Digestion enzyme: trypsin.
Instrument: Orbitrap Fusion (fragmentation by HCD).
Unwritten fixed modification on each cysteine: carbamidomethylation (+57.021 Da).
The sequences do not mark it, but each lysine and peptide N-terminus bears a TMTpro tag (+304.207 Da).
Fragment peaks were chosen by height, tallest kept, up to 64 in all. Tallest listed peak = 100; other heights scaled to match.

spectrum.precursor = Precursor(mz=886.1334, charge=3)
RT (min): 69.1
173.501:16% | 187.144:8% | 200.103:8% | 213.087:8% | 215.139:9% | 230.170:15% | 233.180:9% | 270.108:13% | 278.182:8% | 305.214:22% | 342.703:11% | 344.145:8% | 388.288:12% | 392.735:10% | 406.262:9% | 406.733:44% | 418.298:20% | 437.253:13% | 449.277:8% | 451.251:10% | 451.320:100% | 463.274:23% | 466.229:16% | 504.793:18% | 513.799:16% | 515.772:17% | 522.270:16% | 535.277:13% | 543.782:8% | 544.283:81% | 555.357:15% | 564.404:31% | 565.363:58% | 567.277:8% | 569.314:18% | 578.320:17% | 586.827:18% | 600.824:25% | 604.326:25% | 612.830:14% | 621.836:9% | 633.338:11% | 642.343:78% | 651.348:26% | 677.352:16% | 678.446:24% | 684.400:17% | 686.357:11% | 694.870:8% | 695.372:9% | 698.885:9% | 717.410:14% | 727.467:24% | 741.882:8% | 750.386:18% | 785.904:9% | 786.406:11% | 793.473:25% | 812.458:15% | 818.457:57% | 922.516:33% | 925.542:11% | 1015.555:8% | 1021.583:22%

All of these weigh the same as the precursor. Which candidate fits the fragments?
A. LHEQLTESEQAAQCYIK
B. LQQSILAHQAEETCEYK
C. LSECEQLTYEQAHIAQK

Selected: A, LHEQLTESEQAAQCYIK. Matched b and y fragment ions: 19 for A, 3 for B and 2 for C.

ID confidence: confident
Marked peaks:
451.320 y1
406.733 b4(2+)
564.404 y2
727.467 y3
463.274 b5(2+)
305.214 whole tag
418.298 b1
569.314 b7-H2O(2+)
504.793 b6-H2O(2+)
750.386 b10(2+)
578.320 b7(2+)
684.400 b3
677.352 b9-H2O(2+)
513.799 b6(2+)
812.458 b4
555.357 b2
612.830 b8-H2O(2+)
925.542 b5
786.406 b11(2+) M+1
342.703 b3(2+)
686.357 b9(2+)
621.836 b8(2+)
785.904 b11(2+)
278.182 b2(2+)
1015.555 y5